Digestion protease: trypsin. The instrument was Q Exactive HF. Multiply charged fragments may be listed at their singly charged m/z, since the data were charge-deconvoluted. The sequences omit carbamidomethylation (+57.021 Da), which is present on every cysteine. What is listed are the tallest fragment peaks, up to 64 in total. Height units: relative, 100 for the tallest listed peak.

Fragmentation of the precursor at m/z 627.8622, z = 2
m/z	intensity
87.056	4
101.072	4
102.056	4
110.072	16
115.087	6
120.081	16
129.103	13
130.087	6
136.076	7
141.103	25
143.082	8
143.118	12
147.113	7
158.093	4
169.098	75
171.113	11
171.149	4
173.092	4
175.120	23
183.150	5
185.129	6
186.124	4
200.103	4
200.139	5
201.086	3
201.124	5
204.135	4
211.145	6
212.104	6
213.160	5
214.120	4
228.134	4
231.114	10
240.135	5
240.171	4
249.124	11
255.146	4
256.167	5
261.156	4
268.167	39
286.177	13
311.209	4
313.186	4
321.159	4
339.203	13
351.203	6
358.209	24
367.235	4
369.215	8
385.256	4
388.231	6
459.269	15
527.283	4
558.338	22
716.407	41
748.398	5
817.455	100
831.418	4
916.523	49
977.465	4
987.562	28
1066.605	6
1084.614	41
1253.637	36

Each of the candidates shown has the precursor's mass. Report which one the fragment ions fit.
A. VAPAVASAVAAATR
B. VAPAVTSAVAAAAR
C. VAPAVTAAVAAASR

(B)
The counts of b and y ions that match are 8 for A, 12 for B and 9 for C.

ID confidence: 0.99
Fragment assignments:
y9: 817.455
internal AP: 169.098
y10: 916.523
y12: 1084.614
y8: 716.407
b3: 268.167
y11: 987.562
internal AP-CO: 141.103
y1: 175.120
y6: 558.338
y5: 459.269
b4: 339.203
a2: 143.118
b2: 171.113
internal AA: 143.082
internal PAVT: 369.215
y4: 388.231
internal AA-CO: 115.087
y12-H2O: 1066.605
internal VT: 201.124
internal APA: 240.135
a4: 311.209
internal AAA: 214.120
a3: 240.171
internal AVAA: 313.186
y1-NH3: 158.093
internal PAVTSA: 527.283